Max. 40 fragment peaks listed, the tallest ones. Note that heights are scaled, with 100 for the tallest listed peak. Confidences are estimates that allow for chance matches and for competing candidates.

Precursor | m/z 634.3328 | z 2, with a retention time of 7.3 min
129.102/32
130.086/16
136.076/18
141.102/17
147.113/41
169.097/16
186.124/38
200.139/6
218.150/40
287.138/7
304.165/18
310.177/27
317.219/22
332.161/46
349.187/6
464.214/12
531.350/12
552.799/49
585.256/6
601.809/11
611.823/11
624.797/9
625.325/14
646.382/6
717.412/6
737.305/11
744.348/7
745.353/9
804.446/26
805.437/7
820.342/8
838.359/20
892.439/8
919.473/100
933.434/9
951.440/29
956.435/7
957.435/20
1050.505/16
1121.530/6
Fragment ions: 147.113 [y1 +K]; 218.150 [y2 +A]; 317.219 [y3 +V]; 531.350 [y5 +TI]; 646.382 [y6 +D]; 717.412 [y7 +A]; 804.446 [y8 +S]; 919.473 [y9 +D]; 552.799 [y10(2+) +K(+57.02)]; 349.187 [b2 +YK(+57.02)]; 464.214 [b3 +D]; 737.305 [b6 +SAD]; 838.359 [b7 +T]; 951.440 [b8 +I]; 1050.505 [b9 +V]; 129.102 [y1-H2O]; 130.086 [y1-NH3]; 200.139 [y2-H2O]; 332.161 [b2-NH3]; 820.342 [b7-H2O]; 933.434 [b8-H2O]; 625.325 [precursor-H2O(2+)]; 136.076 [Y immonium]
Top candidate: YK(+57.02)DSADTIVAK - likely, 75%; alternatively (+57.02)-YKDSADTIVAK - unlikely, 15%

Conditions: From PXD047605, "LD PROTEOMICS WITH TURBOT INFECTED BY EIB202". Sample origin: Scophthalmus maximus. Sample conditions: material: liver lipid droplets; time: 48 hours post-injection; treatment: PBS injection (control). Cleaved with trypsin. Fragmentation was carried out by HCD, with Q Exactive HF as the instrument.